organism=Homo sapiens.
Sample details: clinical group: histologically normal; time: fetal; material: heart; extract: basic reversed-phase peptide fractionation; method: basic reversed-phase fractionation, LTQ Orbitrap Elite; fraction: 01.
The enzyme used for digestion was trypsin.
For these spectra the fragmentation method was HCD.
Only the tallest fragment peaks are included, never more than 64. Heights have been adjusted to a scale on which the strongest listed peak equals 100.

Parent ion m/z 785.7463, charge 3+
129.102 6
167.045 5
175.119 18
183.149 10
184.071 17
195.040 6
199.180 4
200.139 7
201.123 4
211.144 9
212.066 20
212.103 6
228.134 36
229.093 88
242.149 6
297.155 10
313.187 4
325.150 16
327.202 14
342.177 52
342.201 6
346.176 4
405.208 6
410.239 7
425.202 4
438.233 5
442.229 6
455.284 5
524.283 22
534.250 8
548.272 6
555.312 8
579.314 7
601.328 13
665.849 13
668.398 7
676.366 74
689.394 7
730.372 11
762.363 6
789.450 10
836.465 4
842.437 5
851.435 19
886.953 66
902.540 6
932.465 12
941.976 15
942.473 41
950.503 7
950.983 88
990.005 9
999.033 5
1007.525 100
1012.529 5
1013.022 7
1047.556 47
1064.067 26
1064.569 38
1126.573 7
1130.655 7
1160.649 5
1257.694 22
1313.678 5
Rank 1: NNLLQAELEELRAVVEQ[+0.9840]TER [0.99]
Error: +3.9 ppm; Explained intensity: 65%; Backbone bonds with an ion: 13 of 19; Observed mass: 2354.217 Da
Ion assignments:
y1+	175.119
y3+	405.208
y4+	534.250
y6+	762.363
y8+	932.465
y10++	601.328
y11++	665.849
y12++	730.372
y14++	851.435
y15++	886.953
y16++	950.983
y17++	1007.525
y18++	1064.067
b2+	229.093
b3+	342.177
y11-NH3+	1313.678
y14-H2O++	842.437
y16-H2O++	941.976
y16-NH3++	942.473
b2-NH3+	212.066
b3-NH3+	325.150
b4-NH3+	438.233
int(NL-CO)	200.139
int(NL)	228.134
int(LQ)	242.149
int(LQA)	313.187
int(LQAE)	442.229
y18++ 13C	1064.569